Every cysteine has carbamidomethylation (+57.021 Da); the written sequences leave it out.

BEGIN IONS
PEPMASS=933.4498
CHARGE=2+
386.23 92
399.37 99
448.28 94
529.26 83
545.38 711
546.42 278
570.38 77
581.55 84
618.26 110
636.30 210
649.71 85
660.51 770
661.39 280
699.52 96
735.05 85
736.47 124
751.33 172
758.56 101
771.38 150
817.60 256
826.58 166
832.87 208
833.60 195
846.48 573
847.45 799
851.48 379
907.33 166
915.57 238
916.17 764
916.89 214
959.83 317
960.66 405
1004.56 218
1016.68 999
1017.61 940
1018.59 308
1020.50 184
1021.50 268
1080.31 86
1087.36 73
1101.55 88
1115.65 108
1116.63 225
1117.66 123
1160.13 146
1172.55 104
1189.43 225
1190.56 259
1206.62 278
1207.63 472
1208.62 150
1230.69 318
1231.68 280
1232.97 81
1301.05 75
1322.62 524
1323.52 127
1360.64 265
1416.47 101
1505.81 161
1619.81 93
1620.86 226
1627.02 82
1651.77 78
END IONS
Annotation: 448.28 y4 | 545.38 y5 | 660.51 y6 | 846.48 y7 | 959.83 y8 | 1016.68 y9 | 1115.65 y10 | 1230.69 y11 | 636.30 b5 | 751.33 b6 | 907.33 b8 | 1020.50 b9 | 1206.62 b10 | 1505.81 b13 | 618.26 b5-18 | 546.42 y5 isotope | 661.39 y6 isotope | 1231.68 y11 isotope
Rank 1: NTTW[Trp->Kynurenin]EDVGLWDPSLTK, probability 0.85
Modified residues: oxidation to kynurenine on W4
Elemental formula: C83H124N20O29
Theoretical neutral mass: 1864.8843 Da
Intensity explained: 37%
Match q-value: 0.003
Source protein: Activity-dependent neuroprotector homeobox protein (ADNP, Q9H2P0)
Position in protein: 50-65
Observed mass: 1864.885 Da

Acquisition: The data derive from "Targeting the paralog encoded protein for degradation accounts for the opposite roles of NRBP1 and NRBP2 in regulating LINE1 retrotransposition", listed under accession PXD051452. Species sampled: Homo sapiens. Sample details: strain: MCF-7; material: cells; extract: immunoprecipitate, in-gel trypsin digest. Peptides were produced with trypsin as the protease. Fragments were measured at unit resolution, so match them within 0.5 m/z.